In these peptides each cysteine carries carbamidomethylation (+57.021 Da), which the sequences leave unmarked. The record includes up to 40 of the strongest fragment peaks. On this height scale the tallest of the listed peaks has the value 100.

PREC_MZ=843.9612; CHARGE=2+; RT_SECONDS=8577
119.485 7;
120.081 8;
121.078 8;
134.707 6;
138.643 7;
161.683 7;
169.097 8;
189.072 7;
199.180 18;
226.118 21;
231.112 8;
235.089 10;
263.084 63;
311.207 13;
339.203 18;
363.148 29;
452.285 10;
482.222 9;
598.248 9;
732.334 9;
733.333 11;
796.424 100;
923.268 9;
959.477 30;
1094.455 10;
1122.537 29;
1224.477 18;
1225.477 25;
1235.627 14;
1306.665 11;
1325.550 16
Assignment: ILGPALYYPPTGEAPK, 0.90
Modifications: none | Monoisotopic mass: 1685.9029 Da | Bond coverage: 5 of 15 | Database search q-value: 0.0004 | Observed mass: 1685.908 Da | Order not fixed by the main ion series: I1-P4, P9-K16
Fragment matches:
* 796.424 = y8
* 959.477 = y9
* 1122.537 = y10
* 1235.627 = y11
* 1306.665 = y12
* 452.285 = b5
* 199.180 = a2
* 226.118 = internal-GPA
* 339.203 = internal-LGPA
* 482.222 = internal-PPTGE

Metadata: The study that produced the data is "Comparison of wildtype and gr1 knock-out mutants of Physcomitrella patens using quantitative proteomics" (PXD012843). The analysed material came from Physcomitrium patens. Experimental condition: material: protonema; treatment: high light; time: 1 h; mixed genotypes: wild type background (plastid roGFP2 sensor line) and gr1 knockout. Proteins were subjected to digestion with trypsin. MS/MS on Q Exactive, fragmentation by HCD.